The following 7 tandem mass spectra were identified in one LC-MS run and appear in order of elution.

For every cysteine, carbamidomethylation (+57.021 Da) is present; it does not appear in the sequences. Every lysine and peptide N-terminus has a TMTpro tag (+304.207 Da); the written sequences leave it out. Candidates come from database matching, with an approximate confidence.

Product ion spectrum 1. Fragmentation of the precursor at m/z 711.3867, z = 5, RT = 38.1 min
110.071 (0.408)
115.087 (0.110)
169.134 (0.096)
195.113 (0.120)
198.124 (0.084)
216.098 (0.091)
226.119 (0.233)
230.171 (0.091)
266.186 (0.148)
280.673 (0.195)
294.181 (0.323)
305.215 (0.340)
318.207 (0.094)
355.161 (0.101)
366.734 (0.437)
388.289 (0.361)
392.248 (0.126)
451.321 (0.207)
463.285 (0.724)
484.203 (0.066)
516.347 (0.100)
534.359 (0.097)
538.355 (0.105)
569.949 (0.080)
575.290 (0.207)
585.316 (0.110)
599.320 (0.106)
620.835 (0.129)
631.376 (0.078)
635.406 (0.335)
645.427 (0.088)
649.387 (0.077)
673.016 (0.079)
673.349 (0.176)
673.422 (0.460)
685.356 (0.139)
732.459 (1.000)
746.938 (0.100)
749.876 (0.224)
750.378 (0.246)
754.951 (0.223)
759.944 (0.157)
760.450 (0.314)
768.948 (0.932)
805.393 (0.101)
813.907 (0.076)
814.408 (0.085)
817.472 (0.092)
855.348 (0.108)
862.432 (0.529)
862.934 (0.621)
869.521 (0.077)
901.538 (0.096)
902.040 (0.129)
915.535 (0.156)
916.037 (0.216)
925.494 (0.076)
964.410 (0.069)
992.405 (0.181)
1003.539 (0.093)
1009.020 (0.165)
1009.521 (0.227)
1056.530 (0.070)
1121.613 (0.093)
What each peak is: 451.321: y1 +K, 538.355: y2 +S, 635.406: y3 +P, 318.207: y3++, 732.459: y4 +P, 366.734: y4++, 869.521: y5 +H, 585.316: y8++ +GQD, 620.835: y9++ +A, 685.356: y10++ +E, 749.876: y11++ +E, 813.907: y12++ +Q, 862.432: y13++ +P, 575.290: y13+++, 1009.020: y16++ +PPV, 673.016: y16+++, 392.248: b1 +S, 463.285: b2 +A, 673.422: b4 +PL, 760.450: b5 +S, 1003.539: b7 +QD, 768.948: b9++ +TK, 817.472: b10++ +P, 915.535: b12++ +PV, 805.393: y12-NH3++, 759.944: b9-H2O++, 645.427: a4, 195.113: int PP, 198.124: int PQ-CO, 216.098: int SQ, 226.119: int PQ, 294.181: int PPV, 355.161: int PQE, 484.203: int PQEE, 516.347: int TK-H2O, 534.359: int TK, 631.376: int DTK-H2O, 649.387: int DTK, 110.071: imm H, 305.215: whole tag, 673.349: y16+++ isotope, 750.378: y11++ isotope, 814.408: y12++ isotope, 862.934: y13++ isotope, 916.037: b12++ isotope, 1009.521: y16++ isotope
Candidates: {"SAPLSQDTKPPVPQEEAGQDHPPSK": "confident"}
Bond coverage: 18 of 24 | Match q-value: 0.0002 | Precursor neutral mass: 3551.897 Da

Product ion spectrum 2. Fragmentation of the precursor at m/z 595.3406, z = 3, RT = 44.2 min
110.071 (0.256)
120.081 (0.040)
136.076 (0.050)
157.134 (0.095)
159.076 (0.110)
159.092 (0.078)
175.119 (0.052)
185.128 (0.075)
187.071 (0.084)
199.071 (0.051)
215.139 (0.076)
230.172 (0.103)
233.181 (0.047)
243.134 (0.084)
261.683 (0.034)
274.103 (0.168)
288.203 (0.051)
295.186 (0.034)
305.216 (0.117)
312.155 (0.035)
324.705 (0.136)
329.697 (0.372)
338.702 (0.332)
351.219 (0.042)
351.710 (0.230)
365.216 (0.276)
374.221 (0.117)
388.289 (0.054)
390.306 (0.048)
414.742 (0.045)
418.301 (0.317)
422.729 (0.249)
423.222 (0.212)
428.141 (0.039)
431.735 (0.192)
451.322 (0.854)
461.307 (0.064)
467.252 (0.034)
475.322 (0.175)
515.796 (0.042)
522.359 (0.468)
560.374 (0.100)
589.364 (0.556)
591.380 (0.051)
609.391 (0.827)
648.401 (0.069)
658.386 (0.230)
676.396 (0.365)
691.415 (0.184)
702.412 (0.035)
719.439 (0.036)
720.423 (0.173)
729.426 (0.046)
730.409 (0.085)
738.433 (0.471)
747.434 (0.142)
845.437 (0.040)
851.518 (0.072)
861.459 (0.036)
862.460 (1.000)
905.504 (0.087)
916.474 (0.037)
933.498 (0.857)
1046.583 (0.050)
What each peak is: 451.322: y1 +K, 522.359: y2 +A, 261.683: y2++, 609.391: y3 +S, 738.433: y4 +E, 851.518: y5 +L, 418.301: b1 +L, 475.322: b2 +G, 589.364: b3 +N, 676.396: b4 +S, 747.434: b5 +A, 862.460: b6 +D, 933.498: b7 +A, 1046.583: b8 +L, 591.380: y3-H2O, 720.423: y4-H2O, 658.386: b4-H2O, 729.426: b5-H2O, 730.409: b5-NH3, 845.437: b6-NH3, 916.474: b7-NH3, 390.306: a1, 648.401: a4, 719.439: a5, 905.504: a7, 157.134: int AL-CO, 159.076: int SA, 185.128: int AL, 187.071: int AD, 215.139: int LE-CO, 243.134: int LE, 274.103: int SAD, 305.216: whole tag
Candidates: {"LGNSADALESAK": "confident"}
Bond coverage: 11 of 11 | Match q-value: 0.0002 | Precursor neutral mass: 1783.000 Da

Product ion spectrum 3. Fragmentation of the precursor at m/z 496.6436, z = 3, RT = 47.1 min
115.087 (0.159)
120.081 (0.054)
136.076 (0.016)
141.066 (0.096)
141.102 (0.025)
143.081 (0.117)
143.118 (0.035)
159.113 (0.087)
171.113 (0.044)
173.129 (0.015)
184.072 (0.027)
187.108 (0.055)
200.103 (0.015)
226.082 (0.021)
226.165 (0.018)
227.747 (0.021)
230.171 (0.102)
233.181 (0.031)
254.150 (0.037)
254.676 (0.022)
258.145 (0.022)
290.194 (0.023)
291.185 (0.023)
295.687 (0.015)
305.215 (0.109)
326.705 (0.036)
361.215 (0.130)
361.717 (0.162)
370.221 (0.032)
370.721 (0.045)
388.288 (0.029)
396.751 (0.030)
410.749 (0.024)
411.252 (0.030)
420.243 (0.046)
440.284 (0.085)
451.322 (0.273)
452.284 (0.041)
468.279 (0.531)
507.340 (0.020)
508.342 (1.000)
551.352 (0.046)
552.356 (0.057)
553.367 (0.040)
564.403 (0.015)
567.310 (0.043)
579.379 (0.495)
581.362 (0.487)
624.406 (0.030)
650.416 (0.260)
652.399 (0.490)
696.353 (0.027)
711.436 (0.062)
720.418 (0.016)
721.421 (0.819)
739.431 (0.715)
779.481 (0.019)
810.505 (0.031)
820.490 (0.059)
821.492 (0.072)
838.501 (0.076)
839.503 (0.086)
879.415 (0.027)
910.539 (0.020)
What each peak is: 451.322: y1 +K, 226.165: y1++, 508.342: y2 +G, 254.676: y2++, 579.379: y3 +A, 290.194: y3++, 650.416: y4 +A, 468.279: b1 +Y, 581.362: b2 +L, 652.399: b3 +A, 739.431: b4 +S, 838.501: b5 +V, 721.421: b4-H2O, 820.490: b5-H2O, 440.284: a1, 553.367: a2, 624.406: a3, 711.436: a4, 810.505: a5, 115.087: int AA-CO, 143.081: int AA, 143.118: int VA-CO, 159.113: int SV-CO, 171.113: int VA, 187.108: int SV, 200.103: int AAG, 258.145: int ASV, 136.076: imm Y, 305.215: whole tag
Candidates: {"YLASVAAGK": "confident"}
Bond coverage: 8 of 8 | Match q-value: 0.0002 | Precursor neutral mass: 1486.909 Da

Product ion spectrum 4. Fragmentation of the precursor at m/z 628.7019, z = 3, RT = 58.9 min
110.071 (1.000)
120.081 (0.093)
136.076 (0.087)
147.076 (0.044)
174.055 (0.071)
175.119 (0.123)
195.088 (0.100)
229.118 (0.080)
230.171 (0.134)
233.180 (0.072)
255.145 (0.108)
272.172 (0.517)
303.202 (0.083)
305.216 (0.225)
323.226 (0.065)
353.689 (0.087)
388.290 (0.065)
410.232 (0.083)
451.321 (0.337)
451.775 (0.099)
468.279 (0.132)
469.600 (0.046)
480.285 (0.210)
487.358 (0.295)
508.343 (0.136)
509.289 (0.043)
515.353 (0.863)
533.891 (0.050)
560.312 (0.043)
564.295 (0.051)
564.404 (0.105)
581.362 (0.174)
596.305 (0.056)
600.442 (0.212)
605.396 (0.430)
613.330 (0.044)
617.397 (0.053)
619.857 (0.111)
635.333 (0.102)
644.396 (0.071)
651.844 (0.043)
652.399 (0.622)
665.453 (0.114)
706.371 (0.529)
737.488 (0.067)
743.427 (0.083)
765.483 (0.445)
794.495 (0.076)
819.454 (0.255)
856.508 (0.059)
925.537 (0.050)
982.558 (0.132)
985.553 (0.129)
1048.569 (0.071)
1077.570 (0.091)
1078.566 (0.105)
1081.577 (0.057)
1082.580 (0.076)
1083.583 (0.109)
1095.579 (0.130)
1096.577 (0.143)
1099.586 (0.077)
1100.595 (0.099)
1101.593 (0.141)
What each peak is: 451.321: y1 +K, 564.404: y2 +L, 665.453: y3 +T, 794.495: y4 +E, 925.537: y5 +M, 982.558: y6 +G, 560.312: y7++ +H, 468.279: b1 +Y, 581.362: b2 +L, 652.399: b3 +A, 765.483: b4 +I, 451.775: b5++ +H, 480.285: b6++ +G, 651.844: b9-H2O++, 737.488: a4, 110.071: imm H, 136.076: imm Y, 305.216: whole tag
Candidates: {"YLAIHGMETLK": "confident"}
Bond coverage: 10 of 10 | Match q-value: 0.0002 | Precursor neutral mass: 1883.084 Da

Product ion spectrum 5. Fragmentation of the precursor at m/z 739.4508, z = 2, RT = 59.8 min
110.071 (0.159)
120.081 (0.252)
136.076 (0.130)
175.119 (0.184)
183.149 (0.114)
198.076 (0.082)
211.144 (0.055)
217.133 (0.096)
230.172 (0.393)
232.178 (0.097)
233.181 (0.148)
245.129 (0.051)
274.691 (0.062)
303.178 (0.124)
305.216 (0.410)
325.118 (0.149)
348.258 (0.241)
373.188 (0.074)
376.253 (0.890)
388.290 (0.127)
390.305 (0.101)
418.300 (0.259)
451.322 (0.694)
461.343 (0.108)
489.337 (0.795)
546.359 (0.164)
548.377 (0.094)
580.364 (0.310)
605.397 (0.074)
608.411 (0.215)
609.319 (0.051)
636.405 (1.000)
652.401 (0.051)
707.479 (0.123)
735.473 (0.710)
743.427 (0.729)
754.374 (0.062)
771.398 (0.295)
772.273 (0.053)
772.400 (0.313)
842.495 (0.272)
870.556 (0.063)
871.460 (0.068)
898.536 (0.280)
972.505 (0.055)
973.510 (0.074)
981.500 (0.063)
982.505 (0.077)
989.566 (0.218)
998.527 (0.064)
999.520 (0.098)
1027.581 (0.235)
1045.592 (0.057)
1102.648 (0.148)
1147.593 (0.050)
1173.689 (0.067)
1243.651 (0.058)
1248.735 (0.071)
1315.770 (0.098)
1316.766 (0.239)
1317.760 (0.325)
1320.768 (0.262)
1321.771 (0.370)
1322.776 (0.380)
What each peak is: 451.322: y1 +K, 580.364: y2 +E, 743.427: y3 +Y, 842.495: y4 +V, 989.566: y5 +F, 1102.648: y6 +L, 376.253: b1 +A, 489.337: b2 +L, 636.405: b3 +F, 735.473: b4 +V, 898.536: b5 +Y, 1027.581: b6 +E, 348.258: a1, 461.343: a2, 608.411: a3, 707.479: a4, 120.081: imm F, 136.076: imm Y, 305.216: whole tag
Candidates: {"ALFVYEK": "confident"}
Bond coverage: 6 of 6 | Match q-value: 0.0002 | Precursor neutral mass: 1476.887 Da

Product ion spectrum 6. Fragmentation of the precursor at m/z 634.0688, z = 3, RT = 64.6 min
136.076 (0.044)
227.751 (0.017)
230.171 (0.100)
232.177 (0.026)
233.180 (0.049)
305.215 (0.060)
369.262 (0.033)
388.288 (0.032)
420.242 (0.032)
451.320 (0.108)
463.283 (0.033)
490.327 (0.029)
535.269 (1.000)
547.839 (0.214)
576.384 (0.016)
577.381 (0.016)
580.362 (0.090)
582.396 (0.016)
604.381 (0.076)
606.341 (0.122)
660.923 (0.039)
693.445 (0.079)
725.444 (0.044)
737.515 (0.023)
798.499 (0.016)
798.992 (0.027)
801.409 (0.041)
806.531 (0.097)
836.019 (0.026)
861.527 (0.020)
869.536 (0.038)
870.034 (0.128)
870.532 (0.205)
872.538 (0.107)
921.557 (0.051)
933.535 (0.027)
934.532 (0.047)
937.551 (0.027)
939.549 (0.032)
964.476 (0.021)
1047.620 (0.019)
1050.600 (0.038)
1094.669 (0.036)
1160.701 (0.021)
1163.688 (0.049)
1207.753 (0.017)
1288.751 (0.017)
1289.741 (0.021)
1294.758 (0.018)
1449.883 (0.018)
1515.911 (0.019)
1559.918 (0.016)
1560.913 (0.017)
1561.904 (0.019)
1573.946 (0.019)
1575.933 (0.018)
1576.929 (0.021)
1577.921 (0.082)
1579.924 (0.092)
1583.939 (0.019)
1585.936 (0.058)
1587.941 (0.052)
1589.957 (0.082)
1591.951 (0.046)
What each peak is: 451.320: y1 +K, 580.362: y2 +E, 693.445: y3 +L, 806.531: y4 +L, 921.557: y5 +D, 1050.600: y6 +E, 1163.688: y7 +L, 737.515: b1 +K, 369.262: b1++, 490.327: b3++ +LE, 1094.669: b4 +D, 547.839: b4++, 1207.753: b5 +L, 604.381: b5++, 660.923: b6++ +L, 1449.883: b7 +E, 725.444: b7++, 305.215: whole tag
Candidates: {"KLEDLLEK": "confident"}
Bond coverage: 7 of 7 | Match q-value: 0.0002 | Precursor neutral mass: 1899.185 Da

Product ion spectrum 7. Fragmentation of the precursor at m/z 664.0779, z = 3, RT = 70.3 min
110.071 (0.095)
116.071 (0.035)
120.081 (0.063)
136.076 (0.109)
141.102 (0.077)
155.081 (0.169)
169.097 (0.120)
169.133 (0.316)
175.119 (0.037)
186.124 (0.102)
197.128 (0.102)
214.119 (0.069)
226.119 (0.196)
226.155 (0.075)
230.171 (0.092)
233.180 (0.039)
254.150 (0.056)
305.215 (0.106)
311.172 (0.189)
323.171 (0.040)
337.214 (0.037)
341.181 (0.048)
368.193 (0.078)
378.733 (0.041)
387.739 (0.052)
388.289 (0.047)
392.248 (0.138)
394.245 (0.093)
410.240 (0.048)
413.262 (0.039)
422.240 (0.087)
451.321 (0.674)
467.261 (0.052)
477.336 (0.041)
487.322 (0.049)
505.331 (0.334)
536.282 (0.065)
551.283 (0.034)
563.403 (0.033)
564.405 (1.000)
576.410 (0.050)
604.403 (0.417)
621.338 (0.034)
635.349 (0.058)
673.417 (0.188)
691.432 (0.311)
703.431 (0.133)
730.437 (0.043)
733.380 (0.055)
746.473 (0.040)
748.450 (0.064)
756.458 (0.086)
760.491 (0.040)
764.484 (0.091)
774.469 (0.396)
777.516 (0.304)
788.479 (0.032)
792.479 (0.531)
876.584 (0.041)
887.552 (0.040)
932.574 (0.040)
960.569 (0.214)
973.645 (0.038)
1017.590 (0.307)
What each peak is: 451.321: y1 +K, 564.405: y2 +L, 777.516: y4 +NV, 876.584: y5 +V, 973.645: y6 +P, 487.322: y6++, 392.248: b1 +S, 505.331: b2 +L, 604.403: b3 +V, 691.432: b4 +S, 792.479: b5 +T, 960.569: b7 +PA, 1017.590: b8 +G, 760.491: y4-NH3, 673.417: b4-H2O, 774.469: b5-H2O, 477.336: a2, 576.410: a3, 764.484: a5, 932.574: a7, 141.102: int PA-CO, 155.081: int GP, 169.097: int PA, 169.133: int PV-CO, 186.124: int VN-CO, 197.128: int PV, 214.119: int VN, 226.119: int PAG, 254.150: int GPV, 311.172: int PVN, 323.171: int PAGP, 368.193: int GPVN, 410.240: int PVNV, 422.240: int PAGPV, 536.282: int PAGPVN, 305.215: whole tag
Candidates: {"SLVSTPAGPVNVLK": "confident"}
Bond coverage: 11 of 13 | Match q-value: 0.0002 | Precursor neutral mass: 1989.212 Da

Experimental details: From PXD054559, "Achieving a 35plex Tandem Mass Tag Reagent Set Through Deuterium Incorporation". Sample organism: Homo sapiens. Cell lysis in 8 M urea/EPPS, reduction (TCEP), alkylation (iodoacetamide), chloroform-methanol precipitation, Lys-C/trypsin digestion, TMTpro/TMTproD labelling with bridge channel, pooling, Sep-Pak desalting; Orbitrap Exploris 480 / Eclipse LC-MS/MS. Experimental condition: material: cells. The enzyme used for digestion was trypsin. The data were collected using HCD fragmentation.